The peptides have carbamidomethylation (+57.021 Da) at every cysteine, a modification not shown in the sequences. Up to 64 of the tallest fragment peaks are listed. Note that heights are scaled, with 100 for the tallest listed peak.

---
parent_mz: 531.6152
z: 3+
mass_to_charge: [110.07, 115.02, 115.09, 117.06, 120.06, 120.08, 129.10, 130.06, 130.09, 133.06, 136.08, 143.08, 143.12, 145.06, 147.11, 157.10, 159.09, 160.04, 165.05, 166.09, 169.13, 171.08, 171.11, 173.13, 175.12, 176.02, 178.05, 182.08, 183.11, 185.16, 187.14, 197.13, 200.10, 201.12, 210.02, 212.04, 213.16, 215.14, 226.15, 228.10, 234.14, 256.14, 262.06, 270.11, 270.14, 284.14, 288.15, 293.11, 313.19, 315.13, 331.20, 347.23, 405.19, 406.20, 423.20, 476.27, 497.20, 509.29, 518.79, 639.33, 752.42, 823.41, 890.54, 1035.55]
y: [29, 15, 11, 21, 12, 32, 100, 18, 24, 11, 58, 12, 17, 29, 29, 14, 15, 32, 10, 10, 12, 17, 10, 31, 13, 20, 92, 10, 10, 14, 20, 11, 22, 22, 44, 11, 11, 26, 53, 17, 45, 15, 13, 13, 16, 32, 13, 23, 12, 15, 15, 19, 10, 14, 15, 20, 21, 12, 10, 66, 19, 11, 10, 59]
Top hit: SGTSPKPWIYEISK (99%)
PTMs: none | Chemical formula: C74H113N17O22 | Monoisotopic mass: 1591.8246 Da | Cleavages seen: 8 of 13
Fragment assignments: y1-H2O 129.10; y5 639.33; y8 1035.55; imm(Y) 136.08; y2 234.14; y1 147.11; b2 145.06; y1-NH3 130.09; a2 117.06; y4 476.27; y6 752.42; y3 347.23; b3-H2O 228.10; imm(W) 159.09; b4-H2O 315.13; internal IYE 406.20; internal SPK 313.19; internal PKPW 509.29; b8-H2O 823.41

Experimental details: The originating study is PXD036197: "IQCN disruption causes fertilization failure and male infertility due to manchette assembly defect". Sample: Mus musculus. The sample: strain: C57BL/6J; material: testis; time: 8 weeks of age; extract: calmodulin immunoprecipitation eluate. For digestion, trypsin was used. Mass spectrometer: Q Exactive HF. The software merged each recognised isotope cluster into one peak at charge 1.